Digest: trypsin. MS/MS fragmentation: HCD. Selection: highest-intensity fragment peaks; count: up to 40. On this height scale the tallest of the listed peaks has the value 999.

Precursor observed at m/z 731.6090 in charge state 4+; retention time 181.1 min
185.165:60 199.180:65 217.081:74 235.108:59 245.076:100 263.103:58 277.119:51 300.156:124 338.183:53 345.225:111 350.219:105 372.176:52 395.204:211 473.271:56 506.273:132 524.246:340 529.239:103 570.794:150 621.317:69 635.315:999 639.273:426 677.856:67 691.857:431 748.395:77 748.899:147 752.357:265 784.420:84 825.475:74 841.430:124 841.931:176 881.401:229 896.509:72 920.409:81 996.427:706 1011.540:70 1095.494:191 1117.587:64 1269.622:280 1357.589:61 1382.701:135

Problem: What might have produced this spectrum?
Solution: VIHPHQIADEEIIADFVDEIDEGYR
Estimated probability: 99%
Other contenders: none

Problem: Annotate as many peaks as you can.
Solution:
y2 +YR	338.183
y3 +G	395.204
y4 +E	524.246
y5 +D	639.273
y6 +I	752.357
y7 +E	881.401
y8 +D	996.427
y9 +V	1095.494
y11 +DF	1357.589
b3 +VIH	350.219
b7	825.475
b8 +A	896.509
b9 +D	1011.540
b9^2	506.273
b10^2 +E	570.794
b11 +E	1269.622
b11^2	635.315
b12 +I	1382.701
b12^2	691.857
b13^2 +I	748.395
b15^2 +AD	841.430
a2	185.165
internal DE-28	217.081
internal DF-28	235.108
internal DE	245.076
internal DF	263.103
internal IAD	300.156
internal HPH	372.176
b15^2 M+1	841.931

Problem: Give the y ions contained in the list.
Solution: y2, y3, y4, y5, y6, y7, y8, y9 and y11.

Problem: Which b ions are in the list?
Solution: b3, b7, b8, b9, b10, b11, b12, b13 and b15.

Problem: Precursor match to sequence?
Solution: theoretical_mz=731.6082; error=+1.1 ppm.

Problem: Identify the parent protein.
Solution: Protochlorophyllide oxidoreductase (CT1483, Q8KCD9), residues 130 to 154.